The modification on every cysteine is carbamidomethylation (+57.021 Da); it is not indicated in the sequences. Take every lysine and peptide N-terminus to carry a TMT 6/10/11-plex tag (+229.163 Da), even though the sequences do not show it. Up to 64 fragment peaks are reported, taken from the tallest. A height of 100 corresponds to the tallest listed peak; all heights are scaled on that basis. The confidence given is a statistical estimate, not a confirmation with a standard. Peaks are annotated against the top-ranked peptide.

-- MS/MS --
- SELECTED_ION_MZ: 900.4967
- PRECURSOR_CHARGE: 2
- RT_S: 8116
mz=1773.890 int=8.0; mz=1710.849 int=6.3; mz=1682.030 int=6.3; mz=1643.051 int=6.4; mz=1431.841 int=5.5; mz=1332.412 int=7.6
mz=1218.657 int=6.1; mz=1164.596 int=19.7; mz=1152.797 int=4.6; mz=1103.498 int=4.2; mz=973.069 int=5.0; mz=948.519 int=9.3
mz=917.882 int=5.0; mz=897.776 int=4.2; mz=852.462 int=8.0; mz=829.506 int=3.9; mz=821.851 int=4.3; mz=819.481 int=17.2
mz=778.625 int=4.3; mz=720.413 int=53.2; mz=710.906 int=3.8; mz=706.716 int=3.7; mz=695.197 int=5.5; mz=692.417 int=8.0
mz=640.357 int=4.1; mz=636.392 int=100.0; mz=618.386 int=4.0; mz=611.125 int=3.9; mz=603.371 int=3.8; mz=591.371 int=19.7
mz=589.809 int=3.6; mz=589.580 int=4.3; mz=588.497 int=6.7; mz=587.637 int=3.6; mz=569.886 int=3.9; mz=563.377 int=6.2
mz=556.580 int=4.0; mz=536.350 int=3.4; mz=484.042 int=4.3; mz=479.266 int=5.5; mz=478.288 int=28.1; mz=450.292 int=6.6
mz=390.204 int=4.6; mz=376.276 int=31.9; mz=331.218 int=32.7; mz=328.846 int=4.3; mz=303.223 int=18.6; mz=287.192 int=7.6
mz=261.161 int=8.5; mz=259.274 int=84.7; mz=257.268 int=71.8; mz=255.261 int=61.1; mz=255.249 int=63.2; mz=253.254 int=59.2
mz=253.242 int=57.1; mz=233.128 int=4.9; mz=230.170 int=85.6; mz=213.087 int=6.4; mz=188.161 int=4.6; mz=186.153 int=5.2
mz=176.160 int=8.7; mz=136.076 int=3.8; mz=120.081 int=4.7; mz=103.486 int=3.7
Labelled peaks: 376.276 is y1 +K | 636.392 is y3 +PY | 852.462 is y5 +TD | 331.218 is b1 +T | 478.288 is b2 +F | 591.371 is b3 +L | 720.413 is b4 +E | 819.481 is b5 +V | 948.519 is b6 +E | 1164.596 is b8 +TD | 618.386 is y3-H2O | 303.223 is a1 | 450.292 is a2 | 563.377 is a3 | 692.417 is a4 | 390.204 is int. FLE | 120.081 is Imm-F | 136.076 is Imm-Y | 230.170 is tag ion
Putative IDs:
1. TFLEVETDPYK (99%)
PTMs: only the fixed ones
Theoretical neutral mass: 1798.9759 Da
Error: +1.7 ppm
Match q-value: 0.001
From protein: Large ribosomal subunit protein mL54 (MGAL_10B057115, A0A8B6EVT5)
Organism: Mytilus galloprovincialis
Neutral mass: 1798.979 Da
Residues the ladder does not order: T7-D8, P9-Y10

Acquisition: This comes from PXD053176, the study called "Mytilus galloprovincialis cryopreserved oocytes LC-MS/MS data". Sample organism: Mytilus galloprovincialis. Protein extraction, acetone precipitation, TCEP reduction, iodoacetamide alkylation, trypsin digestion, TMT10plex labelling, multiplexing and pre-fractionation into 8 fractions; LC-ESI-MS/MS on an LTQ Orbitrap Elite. Sample conditions: material: oocytes; multiplexed conditions: seawater control, DMSO 1.5 M, ethylene glycol 1.5 M, each cryoprotectant with flash freezing or monitored slow freezing; fraction: 4. Cleaved with trypsin. Acquired on LTQ Orbitrap Elite.